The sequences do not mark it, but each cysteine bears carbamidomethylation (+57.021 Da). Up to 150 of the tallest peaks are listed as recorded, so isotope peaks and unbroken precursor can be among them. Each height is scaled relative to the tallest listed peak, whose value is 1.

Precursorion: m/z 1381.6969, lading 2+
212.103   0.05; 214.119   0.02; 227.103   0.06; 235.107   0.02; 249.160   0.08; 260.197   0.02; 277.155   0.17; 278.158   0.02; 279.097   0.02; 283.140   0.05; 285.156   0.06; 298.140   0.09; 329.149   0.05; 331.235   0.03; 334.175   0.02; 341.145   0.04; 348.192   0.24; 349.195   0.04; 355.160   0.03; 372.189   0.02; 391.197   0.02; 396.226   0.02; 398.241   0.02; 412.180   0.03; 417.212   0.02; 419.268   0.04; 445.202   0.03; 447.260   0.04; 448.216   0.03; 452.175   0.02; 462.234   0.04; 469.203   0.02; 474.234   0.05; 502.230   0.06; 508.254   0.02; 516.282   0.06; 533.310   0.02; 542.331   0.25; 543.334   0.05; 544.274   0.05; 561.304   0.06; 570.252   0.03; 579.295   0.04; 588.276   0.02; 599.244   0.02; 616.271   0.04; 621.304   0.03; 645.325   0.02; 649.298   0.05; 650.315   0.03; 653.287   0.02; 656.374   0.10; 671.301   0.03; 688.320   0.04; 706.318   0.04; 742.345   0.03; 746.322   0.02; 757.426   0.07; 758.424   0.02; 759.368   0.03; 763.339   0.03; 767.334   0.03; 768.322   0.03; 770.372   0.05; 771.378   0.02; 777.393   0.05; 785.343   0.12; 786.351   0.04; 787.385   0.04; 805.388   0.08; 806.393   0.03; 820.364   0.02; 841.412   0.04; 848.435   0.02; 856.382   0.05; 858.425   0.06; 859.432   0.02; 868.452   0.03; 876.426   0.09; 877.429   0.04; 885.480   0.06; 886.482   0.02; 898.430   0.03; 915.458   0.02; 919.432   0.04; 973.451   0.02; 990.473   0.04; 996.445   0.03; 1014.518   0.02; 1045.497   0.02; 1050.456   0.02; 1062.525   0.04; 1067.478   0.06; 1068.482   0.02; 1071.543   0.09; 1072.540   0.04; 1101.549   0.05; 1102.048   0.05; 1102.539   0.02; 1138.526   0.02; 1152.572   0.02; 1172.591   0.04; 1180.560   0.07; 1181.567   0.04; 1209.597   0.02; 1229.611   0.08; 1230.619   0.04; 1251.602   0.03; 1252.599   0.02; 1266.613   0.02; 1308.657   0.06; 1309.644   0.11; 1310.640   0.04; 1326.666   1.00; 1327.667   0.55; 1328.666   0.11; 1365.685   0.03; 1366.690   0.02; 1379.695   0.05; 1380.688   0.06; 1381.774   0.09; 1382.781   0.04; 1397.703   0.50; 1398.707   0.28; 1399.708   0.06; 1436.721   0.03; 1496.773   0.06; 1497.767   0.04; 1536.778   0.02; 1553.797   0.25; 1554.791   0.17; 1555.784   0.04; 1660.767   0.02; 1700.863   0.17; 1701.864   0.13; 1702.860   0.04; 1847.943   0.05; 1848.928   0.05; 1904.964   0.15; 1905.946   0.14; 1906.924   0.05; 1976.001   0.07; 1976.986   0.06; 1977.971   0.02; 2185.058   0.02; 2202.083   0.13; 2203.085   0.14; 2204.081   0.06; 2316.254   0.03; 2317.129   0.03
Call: LYAVNPEAGFFGVAPGTGEQTNPNAIK - confident, 99%
Modified residues: none; Monoisotopic mass: 2761.3711 Da; Error: +2.9 ppm; Backbone bonds with an ion: 22 of 26; From protein: Phosphoenolpyruvate carboxykinase [GTP] (pckG, Q0RCJ7); Protein positions: 309-335; Organism: Frankia alni
Identified fragments:
mz,ion
1326.666,y13
1327.667,y13 iso1
1397.703,y14
1398.707,y14 iso1
1553.797,y16
542.331,y5
348.192,b3
1554.791,y16 iso1
1700.863,y17
277.155,b2
1904.964,y19
2203.085,y22 iso1
1701.864,y17 iso1
2202.083,y22
1309.644,y13-NH3
1328.666,y13 iso2
656.374,y6
298.140,int(PEA)
1071.543,y10
249.160,a2
1229.611,y12
757.426,y7
1976.001,y20
227.103,int(PE)
1399.708,y14 iso2
1496.773,y15
885.480,y8
285.156,int(AVN)
2204.081,y22 iso2
1308.657,y13-H2O
502.230,int(PEAGF)
1380.688,y14-H2O iso1
561.304,b5
770.372,b7-NH3
544.274,b5-NH3
649.298,int(PEAGFF)
543.334,y5 iso1
1847.943,y18
1101.549,y22^2+
1102.048,y22^2+ iso1
212.103,int(NP)
777.393,y16^2+
283.140,int(PNA)
1379.695,y14-H2O
1310.640,y13-NH3 iso1
419.268,a4
1072.540,y10 iso1
841.412,b8-NH3
1555.784,y16 iso2
1230.619,y12 iso1
447.260,b4
1062.525,b10
1172.591,y11
1497.767,y15 iso1
1702.860,y17 iso2
341.145,int(NPE)
349.195,b3 iso1
412.180,int(NPEA)
355.160,int(PEAG)
868.452,y8-NH3
1436.721,b14
570.252,int(PGTGEQ)
898.430,b9-NH3
1365.685,b13
331.235,y3
235.107,int(YA)
1014.518,y9
396.226,int(PNAI)
886.482,y8 iso1
334.175,int(YAV)
915.458,b9
1045.497,b10-NH3
533.310,a5
1266.613,b12
758.424,y7 iso1
771.378,b7-NH3 iso1
1536.778,y16-NH3
214.119,int(VN)
278.158,b2 iso1
260.197,y2
1209.597,b11
2185.058,y22-NH3
1366.690,b13 iso1

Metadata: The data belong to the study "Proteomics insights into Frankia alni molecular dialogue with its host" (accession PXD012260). Sample from Frankia alni ACN14a. Experimental condition: strain: ACN14a. Enzymatic digestion was performed using trypsin. MS instrument: Q Exactive.